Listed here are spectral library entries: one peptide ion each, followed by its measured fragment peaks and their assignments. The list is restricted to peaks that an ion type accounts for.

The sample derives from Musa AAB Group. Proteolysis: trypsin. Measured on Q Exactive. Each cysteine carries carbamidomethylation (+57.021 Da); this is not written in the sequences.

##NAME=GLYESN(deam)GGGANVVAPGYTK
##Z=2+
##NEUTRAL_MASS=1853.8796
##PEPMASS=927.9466
m/z (Th) & Intensity & label \\
129.102 & 0.05 & y1-H2O \\
136.076 & 0.41 & immonium Y \\
143.118 & 0.04 & a2 \\
147.114 & 0.06 & y1 \\
248.160 & 0.08 & y2 \\
265.118 & 0.06 & internal YT \\
293.111 & 0.22 & internal YE \\
318.145 & 0.04 & internal PGY \\
334.174 & 0.16 & b3 \\
380.144 & 0.04 & internal YES \\
411.224 & 0.04 & y3 \\
419.196 & 0.04 & internal PGYT \\
435.225 & 0.05 & a4 \\
463.220 & 0.04 & b4 \\
468.245 & 0.06 & y4 \\
547.286 & 0.07 & y5-H2O \\
550.250 & 0.03 & b5 \\
565.297 & 1.00 & y5 \\
618.322 & 0.06 & y6-H2O \\
636.335 & 0.47 & y6 \\
696.841 & 0.04 & y15++ \\
735.402 & 0.19 & y7 \\
834.482 & 0.05 & y8 \\
948.513 & 0.08 & y9 \\
1076.581 & 0.05 & y11 \\
1102.471 & 0.03 & b12-H2O \\
1120.496 & 0.04 & b12 \\
1133.590 & 0.08 & y12 \\
1190.611 & 0.09 & y13 \\
1305.646 & 0.17 & y14 \\
1392.673 & 0.20 & y15 \\
1521.720 & 0.06 & y16 \\
Confidence: 0.99